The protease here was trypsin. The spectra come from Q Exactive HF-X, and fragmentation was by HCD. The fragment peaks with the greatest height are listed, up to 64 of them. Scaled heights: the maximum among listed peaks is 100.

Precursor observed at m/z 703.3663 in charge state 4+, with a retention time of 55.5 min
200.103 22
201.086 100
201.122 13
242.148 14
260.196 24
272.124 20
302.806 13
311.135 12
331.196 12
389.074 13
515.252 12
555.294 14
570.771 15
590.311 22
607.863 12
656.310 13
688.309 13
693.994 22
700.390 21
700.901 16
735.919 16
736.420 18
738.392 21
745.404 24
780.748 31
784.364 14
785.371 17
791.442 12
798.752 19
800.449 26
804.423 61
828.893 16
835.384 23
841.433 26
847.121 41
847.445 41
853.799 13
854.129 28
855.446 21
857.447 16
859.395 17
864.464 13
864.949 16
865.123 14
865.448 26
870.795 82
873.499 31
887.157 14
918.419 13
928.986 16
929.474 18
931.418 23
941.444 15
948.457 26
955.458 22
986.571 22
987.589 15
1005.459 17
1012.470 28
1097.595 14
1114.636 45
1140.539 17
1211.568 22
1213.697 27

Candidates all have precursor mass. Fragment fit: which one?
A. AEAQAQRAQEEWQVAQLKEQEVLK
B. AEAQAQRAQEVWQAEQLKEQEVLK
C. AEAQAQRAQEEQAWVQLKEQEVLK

Answer: C
Matched b and y fragment ions: 13 for A, 13 for B and 16 for C.

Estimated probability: 99%
Peak identities:
| m/z | ion |
|---|---|
| 201.086 | b(2) |
| 870.795 | y(22)^3 |
| 804.423 | y(20)^3 |
| 1114.636 | y(9) |
| 847.121 | y(21)^3 |
| 780.748 | y(19)^3 |
| 873.499 | y(7) |
| 1213.697 | y(10) |
| 745.404 | y(6) |
| 260.196 | y(2) |
| 200.103 | int. AQ |
| 986.571 | y(8) |
| 855.446 | y(14)-H2O^2 |
| 700.390 | y(11)^2 |
| 272.124 | b(3) |
| 736.420 | y(12)^2 M+1 |
| 928.986 | y(15)^2 |
| 735.919 | y(12)^2 |
| 1097.595 | y(18)-H2O^2 |
| 242.148 | int. QL |
| 864.464 | y(14)^2 |
| 791.442 | y(13)-NH3^2 |